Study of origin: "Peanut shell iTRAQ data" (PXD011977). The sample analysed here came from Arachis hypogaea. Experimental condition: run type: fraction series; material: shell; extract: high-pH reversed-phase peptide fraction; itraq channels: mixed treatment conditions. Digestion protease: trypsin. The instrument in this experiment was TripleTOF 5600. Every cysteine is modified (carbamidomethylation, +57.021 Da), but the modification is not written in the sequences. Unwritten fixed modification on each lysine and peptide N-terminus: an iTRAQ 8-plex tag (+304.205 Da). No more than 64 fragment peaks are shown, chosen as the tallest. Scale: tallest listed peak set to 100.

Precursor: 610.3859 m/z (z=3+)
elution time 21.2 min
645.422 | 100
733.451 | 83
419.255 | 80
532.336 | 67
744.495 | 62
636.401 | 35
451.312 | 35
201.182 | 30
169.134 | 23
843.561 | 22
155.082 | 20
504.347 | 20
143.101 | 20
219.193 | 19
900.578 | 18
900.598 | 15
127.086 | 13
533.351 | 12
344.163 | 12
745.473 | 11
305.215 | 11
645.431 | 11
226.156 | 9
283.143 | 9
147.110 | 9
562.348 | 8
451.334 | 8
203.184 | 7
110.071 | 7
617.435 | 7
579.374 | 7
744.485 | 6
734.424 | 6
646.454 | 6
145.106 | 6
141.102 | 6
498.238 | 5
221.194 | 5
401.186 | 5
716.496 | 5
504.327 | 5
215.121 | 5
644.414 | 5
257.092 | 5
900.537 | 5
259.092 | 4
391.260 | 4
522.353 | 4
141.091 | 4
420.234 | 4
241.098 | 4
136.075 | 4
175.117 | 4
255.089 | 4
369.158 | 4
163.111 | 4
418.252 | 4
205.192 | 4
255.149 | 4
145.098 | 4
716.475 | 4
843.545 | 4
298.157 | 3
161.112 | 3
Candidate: NILVVGPVPGQK
Match confidence: 0.99
Mods: only the fixed ones
Molecular formula: C70[13C]14H145N21[15N]2O21
Monoisotopic mass: 1828.1396 Da
Bond coverage: 10 of 11
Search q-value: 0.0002
Neutral mass: 1828.136 Da
Annotation: 451.312: y1, 579.374: y2, 636.401: y3, 733.451: y4, 419.255: b1, 532.336: b2, 645.422: b3, 744.495: b4, 843.561: b5, 900.578: b6, 562.348: y2-NH3, 391.260: a1, 504.347: a2, 617.435: a3, 716.496: a4, 127.086: internal-GP-CO, 155.082: internal-GP